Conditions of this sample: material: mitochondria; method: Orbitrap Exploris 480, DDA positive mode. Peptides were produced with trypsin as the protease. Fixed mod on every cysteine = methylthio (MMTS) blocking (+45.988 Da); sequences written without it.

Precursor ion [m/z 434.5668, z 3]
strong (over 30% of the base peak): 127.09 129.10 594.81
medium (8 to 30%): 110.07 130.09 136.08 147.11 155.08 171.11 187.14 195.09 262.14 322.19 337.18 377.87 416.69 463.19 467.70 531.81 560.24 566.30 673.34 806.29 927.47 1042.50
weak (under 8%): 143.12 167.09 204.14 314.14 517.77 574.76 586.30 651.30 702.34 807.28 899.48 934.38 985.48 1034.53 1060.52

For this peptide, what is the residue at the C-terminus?
Lysine, K.

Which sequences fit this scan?
IGPNIRPYEDK
Probability correct: 99%

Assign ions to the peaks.
129.10: y1-H2O
130.09: y1-NH3
136.08: imm Y
143.12: a2
147.11: y1
171.11: b2
262.14: y2
377.87: y9^3
517.77: y8^2
566.30: y9^2
594.81: y10^2
651.30: y5
1034.53: y8